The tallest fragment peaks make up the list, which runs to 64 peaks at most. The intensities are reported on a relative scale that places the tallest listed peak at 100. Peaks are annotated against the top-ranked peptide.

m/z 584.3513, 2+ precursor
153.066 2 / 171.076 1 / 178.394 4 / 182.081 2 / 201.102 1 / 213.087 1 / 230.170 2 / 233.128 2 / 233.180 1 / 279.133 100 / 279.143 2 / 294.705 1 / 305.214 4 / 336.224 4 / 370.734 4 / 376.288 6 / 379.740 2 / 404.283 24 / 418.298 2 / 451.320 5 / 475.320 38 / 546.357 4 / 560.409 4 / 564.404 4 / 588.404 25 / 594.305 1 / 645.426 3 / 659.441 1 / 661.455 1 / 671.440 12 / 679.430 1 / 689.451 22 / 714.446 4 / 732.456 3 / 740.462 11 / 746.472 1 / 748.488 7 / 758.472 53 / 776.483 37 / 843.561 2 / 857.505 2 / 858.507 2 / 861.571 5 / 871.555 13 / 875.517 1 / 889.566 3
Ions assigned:
182.081	y1 +Y
279.133	y2 +P
404.283	b1 +[TMTpro]-V
475.320	b2 +A
588.404	b3 +L
689.451	b4 +T
776.483	b5 +S
889.566	b6 +I
671.440	b4-18
758.472	b5-18
871.555	b6-18
376.288	a1
560.409	a3
661.455	a4
748.488	a5
861.571	a6
305.214	tag ion
Top hit: [TMTpro]-VALTSIPY, 0.99
Elemental formula: C49[13C]7H91N9[15N]2O15; Monoisotopic mass: 1166.6872 Da; Precursor mass error: +0.8 ppm; Share of listed intensity explained: 82%; Bonds covered: 7 of 7; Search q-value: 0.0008; From protein: Small ribosomal subunit protein uS8m (MRPS8, Q03799); Taxon: Saccharomyces cerevisiae; Cleavage: one end was not made by the enzyme; Residues the ladder does not order: none

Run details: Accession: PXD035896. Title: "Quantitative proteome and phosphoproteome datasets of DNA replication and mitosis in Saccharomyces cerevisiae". In terms of species, the sample is from Saccharomyces cerevisiae. The sample: strain: W303; material: cells; genotype: wild type; medium: YEPD (yeast extract, peptone, glucose); method: TMT isobaric labelling. Enzymatic digestion was performed using trypsin. Fragmented using HCD.